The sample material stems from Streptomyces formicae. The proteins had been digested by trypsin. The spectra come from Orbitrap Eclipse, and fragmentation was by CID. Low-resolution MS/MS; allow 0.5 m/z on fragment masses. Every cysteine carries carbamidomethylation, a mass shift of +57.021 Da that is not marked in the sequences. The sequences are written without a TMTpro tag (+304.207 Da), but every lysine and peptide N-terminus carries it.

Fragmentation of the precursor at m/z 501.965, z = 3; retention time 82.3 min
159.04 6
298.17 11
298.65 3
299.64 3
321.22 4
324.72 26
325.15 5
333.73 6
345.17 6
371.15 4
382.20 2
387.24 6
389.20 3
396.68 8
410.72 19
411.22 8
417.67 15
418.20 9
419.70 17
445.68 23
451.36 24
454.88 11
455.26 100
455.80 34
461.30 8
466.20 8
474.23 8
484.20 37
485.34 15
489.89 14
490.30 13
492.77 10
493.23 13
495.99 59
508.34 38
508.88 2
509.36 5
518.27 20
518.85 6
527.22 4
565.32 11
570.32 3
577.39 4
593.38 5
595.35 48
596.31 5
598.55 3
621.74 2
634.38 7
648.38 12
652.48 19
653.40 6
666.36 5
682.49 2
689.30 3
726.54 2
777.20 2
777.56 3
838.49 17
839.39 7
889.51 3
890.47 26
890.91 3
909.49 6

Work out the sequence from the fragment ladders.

The precursor ion at m/z 501.965 carries charge 3+, so its neutral mass is 1502.873 Da.

The y ladder begins at 19.018 (water plus a proton) and is read from the C-terminus:
y1 451.36: +432.34 = K(+304.21)
y2 508.34: +56.98 = G
y3 595.35: +87.01 = S
y4 666.36: +71.01 = A
From the end of the y ladder to the whole peptide (MH+): 837.52 = a gap that could be K(+304.21) + T, after taking off the terminal +304.21

Start at 1.007 (a proton) and follow the b series from the N-terminus:
b2 565.32: +564.31 = a gap that could be E + M, or F + L/I, or L/I + M(+15.99), or P + Y, after taking off the terminal +304.21
b3 652.48: +87.16 = S
b4 838.49: +186.01 = W
b5 909.49: +71.00 = A
Spacing between the final b ion and MH+ minus water: 576.38 = a gap (residues unknown)

Partial sequence: <564.31>SWASGK.

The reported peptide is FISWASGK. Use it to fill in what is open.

Gap 564.31 -> [+304.2071]-FI (564.360)
The whole peptide comes to 1502.874 Da, against 1502.873 measured.

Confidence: 99%
What each peak is: [(159.04, "Imm-W"), (298.17, "y3^2+"), (324.72, "y4-H2O^2+"), (333.73, "y4^2+"), (410.72, "b4-H2O^2+"), (418.20, "y5-NH3^2+ or y5-H2O^2+"), (419.70, "b4^2+"), (451.36, "y1"), (455.26, "b5^2+"), (489.89, "b6-H2O^2+"), (495.99, "precursor-H2O^3+"), (508.34, "y2"), (565.32, "b2"), (577.39, "y3-H2O"), (595.35, "y3"), (596.31, "y3 iso1"), (634.38, "b3-H2O"), (648.38, "y4-H2O"), (652.48, "b3"), (653.40, "b3 iso1"), (666.36, "y4"), (838.49, "b4"), (839.39, "b4 iso1"), (909.49, "b5")]